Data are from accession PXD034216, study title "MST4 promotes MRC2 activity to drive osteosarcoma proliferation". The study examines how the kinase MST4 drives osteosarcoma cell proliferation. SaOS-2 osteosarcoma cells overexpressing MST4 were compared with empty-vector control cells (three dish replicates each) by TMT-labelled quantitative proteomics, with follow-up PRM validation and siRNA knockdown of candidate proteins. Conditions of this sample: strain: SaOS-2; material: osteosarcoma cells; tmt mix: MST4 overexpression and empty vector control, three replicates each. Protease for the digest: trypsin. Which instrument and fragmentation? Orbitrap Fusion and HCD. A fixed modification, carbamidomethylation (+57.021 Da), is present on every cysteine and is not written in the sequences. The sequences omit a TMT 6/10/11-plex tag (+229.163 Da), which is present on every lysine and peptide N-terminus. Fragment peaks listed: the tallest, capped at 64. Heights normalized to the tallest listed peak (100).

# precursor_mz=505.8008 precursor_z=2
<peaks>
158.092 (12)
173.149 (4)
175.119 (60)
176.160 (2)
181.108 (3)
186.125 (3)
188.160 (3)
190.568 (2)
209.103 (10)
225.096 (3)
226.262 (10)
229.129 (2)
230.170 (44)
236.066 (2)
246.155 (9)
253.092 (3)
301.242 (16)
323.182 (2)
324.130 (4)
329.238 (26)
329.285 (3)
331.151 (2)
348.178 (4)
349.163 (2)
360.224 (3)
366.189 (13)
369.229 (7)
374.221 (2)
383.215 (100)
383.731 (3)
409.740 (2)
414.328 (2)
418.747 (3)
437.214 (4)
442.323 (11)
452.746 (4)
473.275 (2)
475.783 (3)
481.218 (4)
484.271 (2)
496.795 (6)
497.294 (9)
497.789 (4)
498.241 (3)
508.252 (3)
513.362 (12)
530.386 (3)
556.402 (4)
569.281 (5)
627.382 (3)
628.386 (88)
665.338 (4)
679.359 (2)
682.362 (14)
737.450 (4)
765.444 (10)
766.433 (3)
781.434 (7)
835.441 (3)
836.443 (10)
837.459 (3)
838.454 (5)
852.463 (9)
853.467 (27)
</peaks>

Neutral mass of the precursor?
Taking the proton mass 1.00728 off the m/z and then multiplying by 2 gives 1009.587 Da.

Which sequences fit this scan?
VLADHAR 99%

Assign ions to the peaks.
383.215,y3+
628.386,b4+
175.119,y1+
230.170,intact tag
329.238,b1+
301.242,a1+
682.362,y6+
366.189,y3-NH3+
513.362,b3+
158.092,y1-NH3+
442.323,b2+
765.444,b5+
209.103,HA internal
246.155,y2+
496.795,precursor-H2O++
569.281,y5+
737.450,a5+
437.214,LADH internal
481.218,y4-NH3+
665.338,y6-NH3+
324.130,ADH internal
418.747,b6++
498.241,y4+
181.108,HA-CO internal
253.092,DH internal
225.096,DH-CO internal
374.221,b5-H2O++
414.328,a2+
229.129,y2-NH3+
409.740,b6-H2O++

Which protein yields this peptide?
Alanine--tRNA ligase, cytoplasmic (AARS1, P49588), residues 297 to 303.

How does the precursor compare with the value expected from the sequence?
The m/z should be 505.8009 in theory, so the error is -0.1 ppm.

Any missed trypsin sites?
Missed sites: 0.